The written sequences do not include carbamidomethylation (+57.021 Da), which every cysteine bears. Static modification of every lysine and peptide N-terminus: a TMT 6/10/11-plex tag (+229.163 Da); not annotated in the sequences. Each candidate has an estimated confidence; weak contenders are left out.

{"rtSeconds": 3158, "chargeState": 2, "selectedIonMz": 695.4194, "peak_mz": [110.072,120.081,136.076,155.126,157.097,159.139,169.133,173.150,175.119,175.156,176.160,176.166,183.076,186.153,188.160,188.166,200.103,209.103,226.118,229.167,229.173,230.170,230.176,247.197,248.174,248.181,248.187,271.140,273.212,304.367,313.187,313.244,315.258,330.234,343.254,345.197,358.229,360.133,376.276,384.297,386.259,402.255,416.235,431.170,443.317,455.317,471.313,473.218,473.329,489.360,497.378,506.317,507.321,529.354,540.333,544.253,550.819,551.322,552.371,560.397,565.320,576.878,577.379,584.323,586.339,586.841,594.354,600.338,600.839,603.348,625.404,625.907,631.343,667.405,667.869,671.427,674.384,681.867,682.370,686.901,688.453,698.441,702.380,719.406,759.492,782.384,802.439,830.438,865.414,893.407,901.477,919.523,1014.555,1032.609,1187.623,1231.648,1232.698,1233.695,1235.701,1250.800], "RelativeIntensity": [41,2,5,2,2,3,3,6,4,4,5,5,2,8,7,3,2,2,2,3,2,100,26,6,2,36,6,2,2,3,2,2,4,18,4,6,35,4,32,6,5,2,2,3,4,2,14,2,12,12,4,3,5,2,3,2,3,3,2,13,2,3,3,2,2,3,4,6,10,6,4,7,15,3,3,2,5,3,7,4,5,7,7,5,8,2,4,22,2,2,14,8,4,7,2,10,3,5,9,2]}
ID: QLCAQALK
How sure: very strong
PTMs: only the fixed ones
Chemical formula: C55[13C]8H110N14[15N]2O16S
Monoisotopic mass: 1388.8216 Da
Explained intensity: 48%
Bonds covered: 7 of 7
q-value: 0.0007
From protein: Mitochondrial enolase superfamily member 1 (ENOSF1, Q7L5Y1)
Protein positions: 206-213
Species: Homo sapiens
Observed mass: 1388.824 Da
Order taken from the database: none
Fragment assignments:
- 376.276: y1+
- 489.360: y2+
- 560.397: y3+
- 688.453: y4+
- 759.492: y5+
- 919.523: y6+
- 1032.609: y7+
- 358.229: b1+
- 471.313: b2+
- 631.343: b3+
- 702.380: b4+
- 830.438: b5+
- 901.477: b6+
- 1014.555: b7+
- 671.427: y4-NH3+
- 330.234: a1+
- 443.317: a2+
- 603.348: a3+
- 674.384: a4+
- 802.439: a5+
- 686.901: precursor-NH3++
- 271.140: int(AQA)
- 313.187: int(QAL)
- 360.133: int(CAQ)
- 431.170: int(CAQA)
- 473.218: int(LCAQ)
- 230.170: whole tag

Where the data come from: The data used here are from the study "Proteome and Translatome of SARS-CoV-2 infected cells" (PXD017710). Sample: Homo sapiens. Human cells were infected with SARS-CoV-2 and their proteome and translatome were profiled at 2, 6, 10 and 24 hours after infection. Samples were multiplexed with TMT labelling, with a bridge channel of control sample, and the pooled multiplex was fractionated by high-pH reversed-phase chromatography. Sample details: run type: fraction series; material: cells; fraction: 6. Proteolytic enzyme: trypsin. For these measurements the instrument was Q Exactive HF and fragmentation was done by HCD.